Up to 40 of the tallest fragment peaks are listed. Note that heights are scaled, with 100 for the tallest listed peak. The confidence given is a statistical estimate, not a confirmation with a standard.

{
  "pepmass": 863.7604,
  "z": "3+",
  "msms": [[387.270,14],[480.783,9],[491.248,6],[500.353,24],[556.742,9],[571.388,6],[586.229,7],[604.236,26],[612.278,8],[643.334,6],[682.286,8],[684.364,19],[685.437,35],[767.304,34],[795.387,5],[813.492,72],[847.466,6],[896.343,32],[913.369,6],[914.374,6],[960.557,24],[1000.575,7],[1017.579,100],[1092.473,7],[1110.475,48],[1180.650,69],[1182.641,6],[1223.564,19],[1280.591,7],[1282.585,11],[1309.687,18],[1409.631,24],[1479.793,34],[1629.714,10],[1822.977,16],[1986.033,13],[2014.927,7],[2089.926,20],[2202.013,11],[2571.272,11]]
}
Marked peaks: y3 +LVR 387.270; y4 +I 500.353; y5 +A 571.388; y6 +N 685.437; y7 +Q 813.492; y8 +F 960.557; y8++ 480.783; y9 +G 1017.579; y10 +Y 1180.650; y11 +E 1309.687; y13 +LG 1479.793; y14++ +K(hib) 847.466; y15 +E 1822.977; y16 +Y 1986.033; b5 604.236; b6 +Y 767.304; b7 +E 896.343; b8 +K(hib) 1110.475; b9 +L 1223.564; b9++ 612.278; b10 +G 1280.591; b11 +E 1409.631; b13 +YG 1629.714; b17 2089.926; y9-NH3 1000.575; b5-H2O 586.229; b8-H2O 1092.473
Top candidate: TNC(cam)DLYEK(hib)LGEYGFQNAILVR
Probability: 90%
Mods: carbamidomethylation on C3 and hydroxyisobutyrylation on K8 | Theoretical neutral mass: 2588.2581 Da | Precursor mass error: +0.5 ppm | Intensity explained: 86% | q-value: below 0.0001 | Protein: Albumin (Alb, P07724) | Organism: Mus musculus | Precursor neutral mass: 2588.259 Da | Residues the ladder does not order: T1-L5, L19-R21

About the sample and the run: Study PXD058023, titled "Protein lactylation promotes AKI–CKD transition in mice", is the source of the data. organism=Mus musculus. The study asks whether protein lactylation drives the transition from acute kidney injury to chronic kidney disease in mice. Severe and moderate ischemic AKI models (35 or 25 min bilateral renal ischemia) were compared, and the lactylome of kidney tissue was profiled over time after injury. Experimental condition: material: kidney. The proteins were cleaved with trypsin. The instrument was timsTOF Pro. Fragment peaks have been charge-reduced to 1+ wherever their charge could be determined.